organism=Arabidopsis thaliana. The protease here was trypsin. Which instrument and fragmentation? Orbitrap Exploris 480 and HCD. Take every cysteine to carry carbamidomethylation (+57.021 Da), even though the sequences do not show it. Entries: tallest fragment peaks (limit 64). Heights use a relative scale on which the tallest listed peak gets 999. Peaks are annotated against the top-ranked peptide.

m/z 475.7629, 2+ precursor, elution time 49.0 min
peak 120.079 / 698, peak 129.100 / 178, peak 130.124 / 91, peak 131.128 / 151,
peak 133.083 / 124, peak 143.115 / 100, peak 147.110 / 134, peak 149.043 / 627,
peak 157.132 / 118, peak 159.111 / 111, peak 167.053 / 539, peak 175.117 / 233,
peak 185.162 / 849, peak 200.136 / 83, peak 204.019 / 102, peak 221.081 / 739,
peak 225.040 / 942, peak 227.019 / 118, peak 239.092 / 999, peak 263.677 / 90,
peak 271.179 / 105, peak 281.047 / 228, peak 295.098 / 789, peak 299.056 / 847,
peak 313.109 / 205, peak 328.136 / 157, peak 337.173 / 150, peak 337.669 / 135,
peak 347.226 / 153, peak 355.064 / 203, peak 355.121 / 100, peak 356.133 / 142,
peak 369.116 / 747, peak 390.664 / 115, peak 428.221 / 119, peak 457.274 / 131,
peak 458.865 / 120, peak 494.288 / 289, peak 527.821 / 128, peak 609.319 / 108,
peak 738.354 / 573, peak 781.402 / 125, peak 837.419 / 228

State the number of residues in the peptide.
It contains 8 residues.

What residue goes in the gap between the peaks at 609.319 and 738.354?
Observed 129.035, residue mass 129.043, matched to glutamate (E).

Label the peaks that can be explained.
y1 +K	147.11
y3 +SL	347.23
y4 +F	494.29
y5 +D	609.32
y6 +E	738.35
y7 +V	837.42
y1-18	129.10
a2	185.16
immonium F	120.08

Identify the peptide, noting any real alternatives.
LVEDFSLK (99%)

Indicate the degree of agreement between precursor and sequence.
Using the theoretical m/z of 475.7633, one obtains an error of -0.8 ppm.